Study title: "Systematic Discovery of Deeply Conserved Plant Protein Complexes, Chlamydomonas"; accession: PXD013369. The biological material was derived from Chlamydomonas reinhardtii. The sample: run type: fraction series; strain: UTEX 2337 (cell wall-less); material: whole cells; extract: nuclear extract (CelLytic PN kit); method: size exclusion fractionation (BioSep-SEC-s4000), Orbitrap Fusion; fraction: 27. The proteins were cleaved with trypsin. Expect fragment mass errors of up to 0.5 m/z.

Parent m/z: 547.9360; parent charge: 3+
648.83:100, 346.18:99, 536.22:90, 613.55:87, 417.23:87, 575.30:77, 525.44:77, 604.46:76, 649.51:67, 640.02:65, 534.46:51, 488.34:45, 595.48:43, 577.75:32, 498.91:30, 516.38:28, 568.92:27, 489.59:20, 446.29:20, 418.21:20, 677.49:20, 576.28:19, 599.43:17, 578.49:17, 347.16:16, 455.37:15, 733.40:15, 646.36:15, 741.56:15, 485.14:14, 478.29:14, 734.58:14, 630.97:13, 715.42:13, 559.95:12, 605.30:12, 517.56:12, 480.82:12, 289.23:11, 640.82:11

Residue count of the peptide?
It has 18 residues.

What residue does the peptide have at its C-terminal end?
That is arginine (R).

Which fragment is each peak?
289.23 y2
346.18 y3
417.23 y4
488.34 y5
575.30 y6
646.36 y7
733.40 y8
455.37 b10^2
498.91 b11^2
534.46 b12^2
577.75 b13^2
613.55 b14^2
648.83 b15^2
677.49 b16^2
715.42 y8-H2O
568.92 b13-H2O^2
446.29 y10^2 or b10-H2O^2
418.21 y4 13C
576.28 y6 13C

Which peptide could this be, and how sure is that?
#1 AVHSGADLSASASAAGNR: 99%

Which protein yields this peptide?
Uncharacterized protein (CHLRE_07g319300v5, A0A2K3DIY0), residues 829 to 846 (not unique: other genes encoding it, 1).

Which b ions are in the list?
b10, b11, b12, b13, b14, b15 and b16.

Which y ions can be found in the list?
y2, y3, y4, y5, y6, y7 and y8.

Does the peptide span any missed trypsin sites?
No site was missed.